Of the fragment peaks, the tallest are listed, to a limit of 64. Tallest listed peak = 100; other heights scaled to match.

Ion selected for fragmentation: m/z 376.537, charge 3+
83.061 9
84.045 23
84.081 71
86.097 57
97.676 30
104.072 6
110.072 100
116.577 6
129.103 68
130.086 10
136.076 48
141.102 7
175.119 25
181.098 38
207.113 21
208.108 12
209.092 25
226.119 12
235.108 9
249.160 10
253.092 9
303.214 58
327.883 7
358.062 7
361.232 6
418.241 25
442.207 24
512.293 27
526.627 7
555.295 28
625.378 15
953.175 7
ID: QPAYIHDKR (99%)
Explained intensity: 68%; Bonds covered: 5 of 8; Observed mass: 1126.589 Da
Ions assigned: 175.119 is y(1)+, 303.214 is y(2)+, 418.241 is y(3)+, 555.295 is y(4)+, 226.119 is b(2)+, 208.108 is b(2)-H2O+, 209.092 is b(2)-NH3+, 442.207 is b(4)-H2O+, 207.113 is internal AY-CO, 235.108 is internal AY, 253.092 is internal HD, 84.045 is immonium Q-NH3, 84.081 is immonium K-NH3, 86.097 is immonium L/I, 110.072 is immonium H, 136.076 is immonium Y

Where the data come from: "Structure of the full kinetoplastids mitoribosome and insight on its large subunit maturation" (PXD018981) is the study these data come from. The study's record names Leishmania tarentolae and Trypanosoma cruzi cruzi. Digestion: trypsin. MS2 spectra: HCD, acquired on Q Exactive.